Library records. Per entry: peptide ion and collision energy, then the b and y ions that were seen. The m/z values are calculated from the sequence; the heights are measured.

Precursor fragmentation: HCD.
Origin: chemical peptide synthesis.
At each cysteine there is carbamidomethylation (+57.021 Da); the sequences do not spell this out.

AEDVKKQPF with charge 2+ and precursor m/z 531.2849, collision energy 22
166.086:2.0 y(1)
201.087:28.3 b(2)
263.139:100.0 y(2)
316.114:27.3 b(3)
373.732:12.9 y(6)²⁺
391.198:4.4 y(3)
400.219:2.3 b(7)²⁺
415.182:13.0 b(4)
431.245:88.6 y(7)²⁺
448.745:16.3 b(8)²⁺
495.766:16.0 y(8)²⁺
519.293:15.4 y(4)
647.388:27.5 y(5)
671.372:15.5 b(6)
746.456:15.5 y(6)
799.431:69.9 b(7)
861.483:23.4 y(7)

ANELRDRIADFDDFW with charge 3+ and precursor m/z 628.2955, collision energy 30
186.087:0.4 b(2)
205.097:29.4 y(1)
315.130:0.5 b(3)
352.166:2.9 y(2)
428.225:0.8 b(7)²⁺
484.767:0.4 b(8)²⁺
520.286:1.1 b(9)²⁺
577.799:12.7 b(10)²⁺
651.333:1.4 b(11)²⁺
699.342:1.4 b(6)
708.847:9.1 b(12)²⁺
766.360:100.0 b(13)²⁺
839.895:34.3 b(14)²⁺

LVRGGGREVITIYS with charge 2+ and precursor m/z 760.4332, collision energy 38
106.050:8.6 y(1)
213.160:49.0 b(2)
269.113:93.4 y(2)
348.717:32.8 b(7)²⁺
369.261:36.5 b(3)
413.238:65.4 b(8)²⁺
462.772:38.7 b(9)²⁺
519.314:36.6 b(10)²⁺
569.838:100.0 b(11)²⁺
626.380:61.7 b(12)²⁺
654.357:22.0 y(12)²⁺
707.912:66.3 b(13)²⁺
1151.605:49.2 y(11)

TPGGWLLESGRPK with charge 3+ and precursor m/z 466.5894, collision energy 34
147.113:19.2 y(1)
199.108:9.8 b(2)
244.166:11.6 y(2)
256.129:2.0 b(3)
272.664:13.4 y(5)²⁺
313.151:4.7 b(4)
337.185:4.7 y(6)²⁺
393.727:6.8 y(7)²⁺
400.267:1.1 y(3)
457.288:21.8 y(4)
499.230:16.3 b(5)
544.320:100.0 y(5)
571.819:1.9 y(10)²⁺
600.330:10.1 y(11)²⁺
612.314:28.6 b(6)
648.857:10.6 y(12)²⁺
673.363:89.4 y(6)
725.398:5.9 b(7)
786.447:29.8 y(7)
899.531:6.2 y(8)

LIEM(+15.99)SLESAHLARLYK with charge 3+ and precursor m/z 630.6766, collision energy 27
147.113:8.5 y(1)
227.175:24.3 b(2)
310.176:1.9 y(2)
356.218:3.5 b(3)
450.774:1.2 y(7)²⁺
503.253:1.0 b(4)
529.809:4.4 y(9)²⁺
579.361:1.6 y(4)
594.330:6.4 y(10)²⁺
650.398:3.1 y(5)
650.872:6.0 y(11)²⁺
694.388:22.6 y(12)²⁺
734.385:1.2 b(13)²⁺
763.482:3.4 y(6)
767.906:18.7 y(13)²⁺
832.412:100.0 b(7)
832.427:100.0 y(14)²⁺
888.969:10.9 y(15)²⁺
900.541:2.4 y(7)
990.481:2.1 b(9)
1058.611:1.5 y(9)
1187.653:1.7 y(10)

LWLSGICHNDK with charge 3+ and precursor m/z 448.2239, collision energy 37
147.113:24.5 y(1)
262.140:16.6 y(2)
300.171:44.9 b(2)
337.140:14.3 y(5)²⁺
376.183:56.3 y(3)
393.682:9.2 y(6)²⁺
422.193:19.3 y(7)²⁺
465.709:27.7 y(8)²⁺
513.242:72.3 y(4)
522.251:1.5 y(9)²⁺
673.272:100.0 y(5)
786.356:13.6 y(6)
843.378:43.3 y(7)
930.410:77.9 y(8)
1043.494:9.2 y(9)

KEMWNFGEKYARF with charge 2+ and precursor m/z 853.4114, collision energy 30
166.086:1.7 y(1)
258.145:18.4 b(2)
322.187:11.7 y(2)
389.185:36.2 b(3)
393.224:22.5 y(3)
509.261:4.0 y(8)²⁺
556.288:34.6 y(4)
566.283:11.8 y(9)²⁺
575.265:19.4 b(4)
659.322:22.1 y(10)²⁺
684.383:37.8 y(5)
689.308:10.1 b(5)
692.821:1.3 b(11)²⁺
724.843:73.1 y(11)²⁺
770.872:22.6 b(12)²⁺
789.364:36.0 y(12)²⁺
813.425:12.3 y(6)
836.376:24.0 b(6)
870.447:100.0 y(7)
893.397:2.7 b(7)
1017.515:70.0 y(8)
1022.440:8.0 b(8)
1131.558:98.3 y(9)
1150.535:5.2 b(9)
1313.598:1.4 b(10)
1317.637:42.4 y(10)
1448.678:12.0 y(11)
1577.721:1.2 y(12)

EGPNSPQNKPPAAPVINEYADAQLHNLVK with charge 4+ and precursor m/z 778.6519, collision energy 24
147.113:13.7 y(1)
187.071:4.7 b(2)
246.181:7.3 y(2)
359.265:3.5 y(3)
362.229:1.2 y(6)²⁺
398.167:7.6 b(4)
426.259:2.0 y(7)²⁺
461.777:8.6 y(8)²⁺
473.308:10.8 y(4)
476.728:3.9 b(9)²⁺
485.199:17.5 b(5)
519.291:2.2 y(9)²⁺
525.254:14.9 b(10)²⁺
554.809:2.9 y(10)²⁺
573.781:3.0 b(11)²⁺
608.660:70.9 y(16)³⁺
610.367:12.3 y(5)
632.339:13.0 y(17)³⁺
644.818:22.5 b(13)²⁺
688.369:8.0 y(19)³⁺
693.344:2.0 b(14)²⁺
700.862:3.8 y(12)²⁺
710.310:4.0 b(7)
720.720:55.3 y(20)³⁺
723.451:7.2 y(6)
742.878:8.1 b(15)²⁺
757.884:19.3 y(13)²⁺
763.418:11.1 y(21)³⁺
799.420:4.3 b(16)²⁺
801.432:7.3 y(22)³⁺
814.426:15.7 y(14)²⁺
824.353:3.7 b(8)
844.119:3.3 y(23)³⁺
851.510:3.9 y(7)
863.960:6.7 y(15)²⁺
876.470:84.5 y(24)³⁺
905.480:20.7 y(25)³⁺
912.486:100.0 y(16)²⁺
918.447:5.0 b(26)³⁺
920.963:4.7 b(18)²⁺
922.547:5.7 y(8)
943.495:3.5 y(26)³⁺
948.005:17.3 y(17)²⁺
952.448:8.6 b(9)
983.523:7.0 y(18)²⁺
1032.050:44.5 y(19)²⁺
1037.574:6.7 y(9)
1049.501:3.6 b(10)
1080.576:28.4 y(20)²⁺
1108.611:8.1 y(10)
1288.628:6.2 b(13)

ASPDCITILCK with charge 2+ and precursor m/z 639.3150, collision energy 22
147.113:1.0 y(1)
159.076:2.3 b(2)
307.143:1.8 y(2)
371.156:0.1 b(4)
420.228:2.0 y(3)
531.187:0.4 b(5)
533.312:1.1 y(4)
560.280:100.0 y(9)²⁺
603.797:4.9 y(10)²⁺
634.359:3.0 y(5)
644.271:0.8 b(6)
745.319:0.5 b(7)
747.443:1.5 y(6)
858.403:0.5 b(8)
907.474:2.3 y(7)
971.487:0.4 b(9)
1022.501:1.6 y(8)
1119.554:5.7 y(9)
1131.517:0.4 b(10)

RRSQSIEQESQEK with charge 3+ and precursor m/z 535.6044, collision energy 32
147.113:46.6 y(1)
276.155:21.6 y(2)
493.262:18.6 b(8)²⁺
557.784:59.8 b(9)²⁺
601.300:40.6 b(10)²⁺
665.329:73.1 b(11)²⁺
729.850:100.0 b(12)²⁺

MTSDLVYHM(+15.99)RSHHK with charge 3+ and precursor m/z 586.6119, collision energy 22
147.113:1.7 y(1)
233.095:22.3 b(2)
435.154:3.0 b(4)
548.238:1.2 b(5)
556.264:7.2 y(8)²⁺
605.799:14.9 y(9)²⁺
662.341:7.8 y(10)²⁺
719.854:9.4 y(11)²⁺
763.370:100.0 y(12)²⁺
806.361:7.4 b(13)²⁺
813.894:60.4 y(13)²⁺